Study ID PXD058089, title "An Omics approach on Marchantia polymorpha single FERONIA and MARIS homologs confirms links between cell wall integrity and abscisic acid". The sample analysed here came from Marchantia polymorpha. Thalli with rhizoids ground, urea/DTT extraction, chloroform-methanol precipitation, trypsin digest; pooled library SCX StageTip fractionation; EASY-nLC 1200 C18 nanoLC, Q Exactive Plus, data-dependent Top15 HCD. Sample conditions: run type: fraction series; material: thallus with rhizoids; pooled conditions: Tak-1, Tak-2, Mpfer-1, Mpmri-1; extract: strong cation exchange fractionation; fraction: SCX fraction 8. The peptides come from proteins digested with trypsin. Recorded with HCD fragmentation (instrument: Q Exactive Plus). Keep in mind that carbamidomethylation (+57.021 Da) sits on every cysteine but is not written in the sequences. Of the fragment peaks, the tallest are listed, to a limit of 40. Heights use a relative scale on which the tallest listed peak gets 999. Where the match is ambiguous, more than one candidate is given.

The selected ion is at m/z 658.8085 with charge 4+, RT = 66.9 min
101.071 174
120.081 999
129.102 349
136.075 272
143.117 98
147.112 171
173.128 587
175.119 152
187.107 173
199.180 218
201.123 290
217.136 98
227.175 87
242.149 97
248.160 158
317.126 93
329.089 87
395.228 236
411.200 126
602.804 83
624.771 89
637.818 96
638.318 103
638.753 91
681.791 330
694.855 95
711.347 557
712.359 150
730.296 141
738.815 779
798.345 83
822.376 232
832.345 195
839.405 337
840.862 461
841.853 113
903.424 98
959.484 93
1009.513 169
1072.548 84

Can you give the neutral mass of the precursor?
2631.205 Da; that is (m/z − 1.00728) times 4.

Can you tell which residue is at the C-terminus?
Lysine [K].

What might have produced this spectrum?
  TVEEGIHHCNANNFGLQGCVFTK: 0.99

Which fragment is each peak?
y1 147.112
y2 248.160
y3 395.228
y6 711.347
y7 839.405
y9 1009.513
b2 201.123
b8 903.424
b11++ 624.771
b12++ 681.791
b13++ 738.815
b15++ 840.862
y1-H2O 129.102
y7-NH3 822.376
y7-H2O++ 411.200
b13-NH3++ 730.296
b15-NH3++ 832.345
a2 173.128
int LQ 242.149
int GCV 317.126
immonium Q 101.071
immonium F 120.081